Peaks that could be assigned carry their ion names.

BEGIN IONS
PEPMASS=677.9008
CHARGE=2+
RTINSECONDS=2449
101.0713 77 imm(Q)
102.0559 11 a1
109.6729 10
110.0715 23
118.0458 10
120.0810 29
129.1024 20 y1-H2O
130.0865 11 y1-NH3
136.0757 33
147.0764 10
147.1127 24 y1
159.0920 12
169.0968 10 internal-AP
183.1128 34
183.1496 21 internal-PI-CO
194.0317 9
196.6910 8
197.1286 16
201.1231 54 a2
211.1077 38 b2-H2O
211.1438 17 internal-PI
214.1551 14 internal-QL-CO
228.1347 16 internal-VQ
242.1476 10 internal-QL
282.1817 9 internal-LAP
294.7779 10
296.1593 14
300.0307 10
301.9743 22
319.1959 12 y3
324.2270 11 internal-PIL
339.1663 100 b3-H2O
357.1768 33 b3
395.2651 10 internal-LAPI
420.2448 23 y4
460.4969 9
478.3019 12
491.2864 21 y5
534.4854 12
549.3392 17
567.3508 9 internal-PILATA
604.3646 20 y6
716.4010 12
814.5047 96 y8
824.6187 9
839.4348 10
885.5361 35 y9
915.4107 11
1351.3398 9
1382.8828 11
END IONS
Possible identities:
1. EVQLAPILATATK	99%
Modified residues: none
Chemical formula: C61H107N15O19
Calculated monoisotopic mass: 1353.7868 Da
Error: +0.2 ppm
Matched intensity: 66%
Bonds covered: 8 of 12
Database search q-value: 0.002
Order not fixed by the main ion series: E1-Q3, P6-I7, A11-T12

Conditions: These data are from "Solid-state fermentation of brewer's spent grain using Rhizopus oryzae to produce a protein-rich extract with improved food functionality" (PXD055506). The study's record names Hordeum vulgare and Rhizopus arrhizus. Sample details: treatment: solid-state fermentation with Rhizopus oryzae. Protease: trypsin. Instrument and fragmentation method: Q Exactive HF, HCD.